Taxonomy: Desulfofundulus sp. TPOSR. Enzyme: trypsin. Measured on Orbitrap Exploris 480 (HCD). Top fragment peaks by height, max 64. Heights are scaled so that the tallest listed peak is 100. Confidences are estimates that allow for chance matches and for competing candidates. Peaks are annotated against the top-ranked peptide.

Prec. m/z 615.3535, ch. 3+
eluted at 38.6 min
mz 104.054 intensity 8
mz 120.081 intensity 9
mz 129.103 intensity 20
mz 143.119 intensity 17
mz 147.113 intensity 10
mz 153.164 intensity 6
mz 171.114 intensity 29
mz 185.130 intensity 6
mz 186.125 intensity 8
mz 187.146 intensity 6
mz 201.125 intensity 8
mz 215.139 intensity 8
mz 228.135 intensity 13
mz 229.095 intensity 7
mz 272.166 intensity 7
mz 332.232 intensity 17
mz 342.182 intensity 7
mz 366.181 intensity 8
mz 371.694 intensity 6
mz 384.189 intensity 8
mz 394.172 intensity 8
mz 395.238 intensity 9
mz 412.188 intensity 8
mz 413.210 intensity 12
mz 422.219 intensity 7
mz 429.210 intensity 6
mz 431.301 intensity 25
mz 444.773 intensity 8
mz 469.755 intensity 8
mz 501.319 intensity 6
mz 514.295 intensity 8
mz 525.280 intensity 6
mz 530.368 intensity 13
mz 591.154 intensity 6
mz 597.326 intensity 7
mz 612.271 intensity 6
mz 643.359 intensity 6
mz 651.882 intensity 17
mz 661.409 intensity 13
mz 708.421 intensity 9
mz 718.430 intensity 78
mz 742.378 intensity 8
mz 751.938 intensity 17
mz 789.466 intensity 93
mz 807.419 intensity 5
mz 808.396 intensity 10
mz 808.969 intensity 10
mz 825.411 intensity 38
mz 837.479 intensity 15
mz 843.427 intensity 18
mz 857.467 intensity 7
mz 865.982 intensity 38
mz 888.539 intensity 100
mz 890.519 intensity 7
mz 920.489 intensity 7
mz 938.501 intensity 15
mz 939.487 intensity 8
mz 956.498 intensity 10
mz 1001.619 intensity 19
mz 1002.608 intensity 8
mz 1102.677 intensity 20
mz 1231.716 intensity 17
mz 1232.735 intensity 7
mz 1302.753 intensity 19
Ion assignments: 147.11 -> y1+ +K | 332.23 -> y3+ +GK | 431.30 -> y4+ +V | 530.37 -> y5+ +V | 661.41 -> y6+ +M | 718.43 -> y7+ +G | 789.47 -> y8+ +A | 395.24 -> y8++ | 888.54 -> y9+ +V | 444.77 -> y9++ | 1001.62 -> y10+ +I | 501.32 -> y10++ | 1102.68 -> y11+ +T | 1231.72 -> y12+ +E | 1302.75 -> y13+ +A | 651.88 -> y13++ | 708.42 -> y14++ +L | 751.94 -> y15++ +S | 808.97 -> y16++ +N | 837.48 -> y17++ +G | 865.98 -> y18++ +G | 171.11 -> b2+ +LG | 228.14 -> b3+ +G | 342.18 -> b4+ +N | 429.21 -> b5+ +S | 742.38 -> b8+ +LAE | 843.43 -> b9+ +T | 956.50 -> b10+ +I | 129.10 -> y1-H2O+ | 643.36 -> y13-NH3++ | 857.47 -> y18-NH3++ | 412.19 -> b5-NH3+ | 825.41 -> b9-H2O+ | 938.50 -> b10-H2O+ | 939.49 -> b10-NH3+ | 143.12 -> a2+ | 185.13 -> LA internal | 186.13 -> GK internal | 187.15 -> TI-CO internal | 201.13 -> SL internal | 215.14 -> TI internal | 229.10 -> GGN internal | 104.05 -> M immonium
First choice: LGGNSLAETIVAGMVVGKK (near certain, 99%)
Mods: none
Molecular formula: C80H142N22O25S
Calculated mass: 1843.0237 Da
Precursor error: +8.1 ppm
Backbone bonds with an ion: 17 of 18
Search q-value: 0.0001
Stretches of unproven order: G17-K18